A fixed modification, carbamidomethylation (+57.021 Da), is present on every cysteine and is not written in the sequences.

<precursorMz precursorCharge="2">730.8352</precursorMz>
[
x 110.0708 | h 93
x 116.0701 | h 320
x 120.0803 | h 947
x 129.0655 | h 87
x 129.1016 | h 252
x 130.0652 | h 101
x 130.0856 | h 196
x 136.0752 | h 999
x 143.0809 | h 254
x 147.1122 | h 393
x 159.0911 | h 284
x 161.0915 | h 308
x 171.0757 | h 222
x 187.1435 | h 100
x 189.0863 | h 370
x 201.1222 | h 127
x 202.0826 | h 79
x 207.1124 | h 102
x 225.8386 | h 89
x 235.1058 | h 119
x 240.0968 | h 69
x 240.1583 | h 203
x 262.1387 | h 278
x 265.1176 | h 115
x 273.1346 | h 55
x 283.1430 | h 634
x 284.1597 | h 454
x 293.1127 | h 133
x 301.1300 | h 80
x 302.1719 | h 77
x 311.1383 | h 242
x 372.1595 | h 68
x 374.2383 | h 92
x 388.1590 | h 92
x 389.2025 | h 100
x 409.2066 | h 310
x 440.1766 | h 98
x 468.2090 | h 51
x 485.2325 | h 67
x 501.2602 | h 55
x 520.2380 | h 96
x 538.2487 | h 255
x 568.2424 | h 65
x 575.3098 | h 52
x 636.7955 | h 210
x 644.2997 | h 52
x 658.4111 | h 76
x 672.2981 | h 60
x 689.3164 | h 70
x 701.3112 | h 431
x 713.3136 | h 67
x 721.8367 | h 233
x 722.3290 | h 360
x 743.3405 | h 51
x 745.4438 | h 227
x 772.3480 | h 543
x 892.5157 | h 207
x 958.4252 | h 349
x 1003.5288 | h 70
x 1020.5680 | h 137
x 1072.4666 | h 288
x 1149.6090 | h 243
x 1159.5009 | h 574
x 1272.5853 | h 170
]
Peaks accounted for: 120.08 [imm(F)], 129.10 [y1-H2O], 130.09 [y1-NH3], 136.08 [imm(Y)], 147.11 [y1], 159.09 [imm(W)], 161.09 [a2], 171.08 [b2-H2O], 189.09 [b2], 201.12 [internal-LS], 202.08 [internal-SN], 207.11 [internal-AY-CO], 235.11 [internal-AY], 262.14 [y2], 265.12 [internal-YE-CO], 273.13 [internal-NW-CO], 284.16 [b3-H2O], 293.11 [internal-YE], 301.13 [internal-NW], 302.17 [b3], 388.16 [internal-SNW], 389.20 [b4], 409.21 [y3], 440.18 [internal-YEF], 485.23 [b5-H2O], 520.24 [y4-H2O], 538.25 [y4], 636.80 [y10^2], 672.30 [b6-NH3], 689.32 [b6], 701.31 [y5], 721.84 [prec-H2O^2], 722.33 [prec-NH3^2], 772.35 [y6], 958.43 [y7], 1072.47 [y8], 1159.50 [y9], 1272.59 [y10]
Sequence: STLSNWAYEFDK
Posterior probability: 99%
Runners-up: none
Modified residues: none; Precursor mass error: -4.2 ppm; Bond coverage: 10 of 11; Taxon: Homo sapiens; Peptide ends: one end was not made by the enzyme

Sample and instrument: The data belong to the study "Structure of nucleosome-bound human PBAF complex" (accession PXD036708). Biological source: Homo sapiens. For digestion, trypsin was used. Acquired on Q Exactive with HCD.